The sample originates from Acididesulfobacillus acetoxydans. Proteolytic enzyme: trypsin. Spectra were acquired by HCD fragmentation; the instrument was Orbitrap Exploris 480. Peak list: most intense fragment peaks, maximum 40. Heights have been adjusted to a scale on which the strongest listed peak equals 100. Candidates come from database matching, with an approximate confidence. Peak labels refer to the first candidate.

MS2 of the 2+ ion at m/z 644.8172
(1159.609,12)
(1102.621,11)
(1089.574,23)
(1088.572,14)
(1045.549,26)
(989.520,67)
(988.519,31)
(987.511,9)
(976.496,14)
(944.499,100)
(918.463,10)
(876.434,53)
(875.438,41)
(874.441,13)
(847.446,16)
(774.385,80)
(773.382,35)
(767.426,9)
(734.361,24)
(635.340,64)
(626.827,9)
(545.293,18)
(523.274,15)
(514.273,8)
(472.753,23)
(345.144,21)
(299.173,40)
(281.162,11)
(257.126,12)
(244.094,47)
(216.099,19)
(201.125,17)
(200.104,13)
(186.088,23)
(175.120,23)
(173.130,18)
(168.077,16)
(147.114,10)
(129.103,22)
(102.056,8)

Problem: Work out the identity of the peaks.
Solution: [(147.11, "y1 +K"), (734.36, "y6"), (847.45, "y7 +I"), (944.50, "y8 +P"), (472.75, "y8(2+)"), (1045.55, "y9 +T"), (523.27, "y9(2+)"), (244.09, "b2 +NE"), (345.14, "b3 +T"), (129.10, "y1-H2O"), (514.27, "y9-H2O(2+)"), (216.10, "a2"), (102.06, "E immonium")]

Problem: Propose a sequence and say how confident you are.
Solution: NETPITDEELK 99%

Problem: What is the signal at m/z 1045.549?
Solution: At m/z 1045.549 the ion is y9, which denotes the last 9 residues (TPITDEELK), charge 1+.